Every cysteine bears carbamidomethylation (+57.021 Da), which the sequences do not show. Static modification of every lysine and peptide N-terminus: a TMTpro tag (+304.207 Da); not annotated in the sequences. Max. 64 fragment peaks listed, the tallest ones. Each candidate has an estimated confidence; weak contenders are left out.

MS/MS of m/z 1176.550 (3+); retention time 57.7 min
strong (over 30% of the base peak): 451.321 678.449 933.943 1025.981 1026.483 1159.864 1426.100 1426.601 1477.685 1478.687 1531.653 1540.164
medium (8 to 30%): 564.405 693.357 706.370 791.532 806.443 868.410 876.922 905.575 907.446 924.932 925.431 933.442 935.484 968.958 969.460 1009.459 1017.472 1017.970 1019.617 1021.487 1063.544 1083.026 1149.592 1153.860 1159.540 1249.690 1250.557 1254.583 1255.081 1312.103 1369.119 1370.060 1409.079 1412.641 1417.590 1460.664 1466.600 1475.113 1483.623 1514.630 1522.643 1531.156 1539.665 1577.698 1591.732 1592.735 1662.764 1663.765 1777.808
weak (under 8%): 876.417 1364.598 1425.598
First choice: ADNTSNNNDNINANCDNNNDNNINLK, probability 99%
Mods: only the fixed ones
Elemental formula: C126[13C]14H225N43[15N]4O57S
Cleavages seen: 15 of 25
Protein's organism: Plasmodium falciparum
Stretches of unproven order: A1-T4, S5-N6, N8-D9, C15-D20
Interpreted peaks:
451.321  y1
564.405  y2
678.449  y3
706.370  b4
791.532  y4
876.417  y12^2
876.922  y12^2 iso1
905.575  y5
907.446  b6
924.932  y13-NH3^2
925.431  y13-NH3^2 iso1
933.442  y13^2
968.958  y14^2
1017.472  y15-NH3^2
1017.970  y15-NH3^2 iso1
1019.617  y6
1021.487  b7
1025.981  y15^2
1250.557  b9
1364.598  b10
1460.664  b11-NH3
1477.685  b11
1478.687  b11 iso1
1591.732  b12
1592.735  b12 iso1
1662.764  b13
1663.765  b13 iso1

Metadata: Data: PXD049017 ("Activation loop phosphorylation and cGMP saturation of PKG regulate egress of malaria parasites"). The specimen is from Plasmodium falciparum 3D7. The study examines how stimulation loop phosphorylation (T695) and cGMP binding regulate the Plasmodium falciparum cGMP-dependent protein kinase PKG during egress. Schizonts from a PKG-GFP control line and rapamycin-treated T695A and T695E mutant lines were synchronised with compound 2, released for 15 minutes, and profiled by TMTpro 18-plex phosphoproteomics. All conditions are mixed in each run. Recorded for this sample: strain: 3D7; material: schizonts; treatment: compound 2 for 2 h then washout for 15 min; extract: phosphopeptides (SMOAC TiO2 and Fe-NTA), high pH reversed-phase fraction; tmt mix: PKG-GFP control, pkg T695A and pkg T695E lines (rapamycin treated), 3 biological x 2 technical replicates; fraction: 4. Digestion protease: trypsin. Peptides were fragmented with CID and the spectra were recorded on Orbitrap Eclipse.